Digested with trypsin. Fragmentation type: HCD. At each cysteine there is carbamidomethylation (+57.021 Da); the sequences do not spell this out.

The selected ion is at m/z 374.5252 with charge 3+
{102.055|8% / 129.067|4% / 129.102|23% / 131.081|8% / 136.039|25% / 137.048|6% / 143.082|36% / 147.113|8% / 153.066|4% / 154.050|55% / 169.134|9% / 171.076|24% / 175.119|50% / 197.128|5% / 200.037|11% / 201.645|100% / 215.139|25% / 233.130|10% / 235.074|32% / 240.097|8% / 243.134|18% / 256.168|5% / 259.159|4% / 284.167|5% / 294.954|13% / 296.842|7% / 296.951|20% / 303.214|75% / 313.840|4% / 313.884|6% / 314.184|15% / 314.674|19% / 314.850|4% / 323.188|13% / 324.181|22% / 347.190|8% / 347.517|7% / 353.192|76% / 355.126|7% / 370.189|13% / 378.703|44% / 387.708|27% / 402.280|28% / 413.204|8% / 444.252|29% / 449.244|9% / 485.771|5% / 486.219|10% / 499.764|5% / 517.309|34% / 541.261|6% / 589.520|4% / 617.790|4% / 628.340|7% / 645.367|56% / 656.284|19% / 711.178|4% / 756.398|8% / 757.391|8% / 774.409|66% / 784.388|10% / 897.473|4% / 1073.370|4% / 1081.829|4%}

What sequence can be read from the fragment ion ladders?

The precursor, m/z 374.5252 with charge state 3+, has neutral mass 1120.554 Da.

The y ladder begins at 19.018 (water plus a proton) and is read from the C-terminus:
y1 175.119: +156.101 = R
y2 303.214: +128.095 = K
y3 402.280: +99.066 = V
y4 517.309: +115.029 = D
y5 645.367: +128.058 = Q
y6 774.409: +129.042 = E
MH+ minus the last y ion: 347.15 = a stretch that the mass alone does not identify

That gives (347.15 Da)EQDVKR; these steps do not settle the rest.

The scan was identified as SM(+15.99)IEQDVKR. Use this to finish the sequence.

SM(+15.99)I accounts for the 347.15 gap (calc. 347.151).
Peptide mass: 1120.555 Da (calculated).

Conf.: 99%
Peak identities:
102.055,E immonium
171.076,b2-CH4SO
175.119,y1
201.645,y3++
215.139,internal IE-CO
235.074,b2
243.134,internal IE
259.159,y4++
303.214,y2
314.184,y5-H2O++
314.674,y5-NH3++
323.188,y5++
353.192,prec-CH4SO+++
378.703,y6-H2O++
387.708,y6++
402.280,y3
413.204,b4-CH4SO
444.252,y7++
486.219,internal IEQD
517.309,y4
541.261,b5-CH4SO
628.340,y5-NH3
645.367,y5
656.284,b6-CH4SO
756.398,y6-H2O
774.409,y6